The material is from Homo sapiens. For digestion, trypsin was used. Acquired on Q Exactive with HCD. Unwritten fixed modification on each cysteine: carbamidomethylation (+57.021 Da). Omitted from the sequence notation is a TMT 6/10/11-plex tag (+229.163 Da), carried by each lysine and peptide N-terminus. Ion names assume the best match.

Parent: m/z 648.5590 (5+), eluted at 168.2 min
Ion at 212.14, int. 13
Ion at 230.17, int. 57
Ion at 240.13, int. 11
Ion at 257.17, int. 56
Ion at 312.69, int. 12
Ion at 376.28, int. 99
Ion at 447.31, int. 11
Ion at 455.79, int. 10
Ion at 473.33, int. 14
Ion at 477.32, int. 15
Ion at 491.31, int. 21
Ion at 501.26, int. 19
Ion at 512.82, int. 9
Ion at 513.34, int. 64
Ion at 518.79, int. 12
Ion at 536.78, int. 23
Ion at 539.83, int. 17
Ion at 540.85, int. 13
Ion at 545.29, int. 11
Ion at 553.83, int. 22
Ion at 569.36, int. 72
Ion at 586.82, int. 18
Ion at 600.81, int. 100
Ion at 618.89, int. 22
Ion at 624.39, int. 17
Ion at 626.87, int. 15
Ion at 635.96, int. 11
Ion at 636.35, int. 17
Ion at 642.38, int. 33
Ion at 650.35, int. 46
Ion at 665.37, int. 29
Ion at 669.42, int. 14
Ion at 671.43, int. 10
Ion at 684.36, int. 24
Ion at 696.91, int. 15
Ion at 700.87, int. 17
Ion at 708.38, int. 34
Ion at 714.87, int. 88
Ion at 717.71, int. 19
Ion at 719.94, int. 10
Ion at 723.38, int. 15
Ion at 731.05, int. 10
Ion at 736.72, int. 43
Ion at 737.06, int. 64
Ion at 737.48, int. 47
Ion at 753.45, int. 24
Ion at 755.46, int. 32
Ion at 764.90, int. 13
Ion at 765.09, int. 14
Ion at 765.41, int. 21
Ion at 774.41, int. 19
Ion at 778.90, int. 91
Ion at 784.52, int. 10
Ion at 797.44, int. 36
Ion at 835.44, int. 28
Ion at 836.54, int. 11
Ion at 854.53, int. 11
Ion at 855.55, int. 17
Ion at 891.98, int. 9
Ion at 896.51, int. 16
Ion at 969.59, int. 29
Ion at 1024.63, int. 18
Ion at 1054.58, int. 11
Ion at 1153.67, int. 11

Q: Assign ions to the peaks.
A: 600.81 (b9++); 376.28 (y1+); 778.90 (b12++); 714.87 (b11++); 513.34 (y2+); 230.17 (tag ion); 257.17 (y2++); 650.35 (b10++); 642.38 (y3+); 755.46 (y4+); 835.44 (b13++); 536.78 (b8++); 501.26 (b7++); 1024.63 (y7+); 626.87 (y9++); 312.69 (y3-H2O++); 854.53 (y5+); 1153.67 (y8+); 891.98 (b14++); 512.82 (y7++)

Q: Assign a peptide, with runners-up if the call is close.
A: ATGREQEAQVEQLLGM(ox)VEGLVLEHK - very high, 99%